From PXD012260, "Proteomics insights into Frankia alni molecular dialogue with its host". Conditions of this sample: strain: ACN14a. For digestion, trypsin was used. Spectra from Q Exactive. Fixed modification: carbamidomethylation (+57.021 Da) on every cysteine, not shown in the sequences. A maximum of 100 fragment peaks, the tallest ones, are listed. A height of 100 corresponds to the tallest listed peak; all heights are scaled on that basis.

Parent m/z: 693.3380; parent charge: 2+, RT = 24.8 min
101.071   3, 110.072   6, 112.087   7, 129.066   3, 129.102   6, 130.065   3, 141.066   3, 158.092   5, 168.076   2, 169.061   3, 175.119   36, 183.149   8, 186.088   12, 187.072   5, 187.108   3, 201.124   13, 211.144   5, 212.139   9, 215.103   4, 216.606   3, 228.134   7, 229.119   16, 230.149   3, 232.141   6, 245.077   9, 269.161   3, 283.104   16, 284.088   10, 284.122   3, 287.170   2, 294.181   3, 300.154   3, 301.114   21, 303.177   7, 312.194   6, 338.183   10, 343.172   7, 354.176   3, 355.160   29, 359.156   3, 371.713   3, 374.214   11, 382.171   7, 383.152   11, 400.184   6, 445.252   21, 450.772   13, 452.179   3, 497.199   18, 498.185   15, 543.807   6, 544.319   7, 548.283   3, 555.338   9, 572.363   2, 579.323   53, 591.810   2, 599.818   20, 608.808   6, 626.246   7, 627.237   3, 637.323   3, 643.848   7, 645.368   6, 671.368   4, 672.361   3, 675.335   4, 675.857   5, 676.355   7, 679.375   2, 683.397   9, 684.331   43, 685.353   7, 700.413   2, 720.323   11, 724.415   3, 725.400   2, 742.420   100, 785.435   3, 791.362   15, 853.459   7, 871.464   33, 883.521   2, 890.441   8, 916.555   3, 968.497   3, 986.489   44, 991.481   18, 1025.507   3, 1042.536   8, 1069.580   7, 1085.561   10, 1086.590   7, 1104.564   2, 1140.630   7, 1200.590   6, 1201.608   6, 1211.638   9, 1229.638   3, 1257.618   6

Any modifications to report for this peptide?
Negative.

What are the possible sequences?
  QGDVDEPTVAAAGR 99%

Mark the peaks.
742.420: y8, 986.489: y10, 684.331: precursor-H2O++, 175.119: y1, 871.464: y9, 301.114: b3, 445.252: y5, 497.199: b5-H2O, 283.104: b3-H2O, 498.185: b5-NH3, 201.124: internal TV, 186.088: b2, 374.214: y4, 383.152: b4-NH3, 284.088: b3-NH3, 1085.561: y11, 245.077: internal DE, 626.246: b6-H2O, 853.459: y9-H2O, 303.177: y3, 382.171: b4-H2O, 112.087: imm(R-NH3), 544.319: y6, 645.368: y7, 232.141: y2, 400.184: b4, 1200.590: y12, 1257.618: y13, 158.092: a2, 215.103: internal DV, 101.071: a1, 169.061: b2-NH3, 371.713: y8++, 187.108: internal DV-CO, 724.415: y8-H2O, 129.066: internal AG, 168.076: b2-H2O, 725.400: y8-NH3

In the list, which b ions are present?
b2, b3 and b4.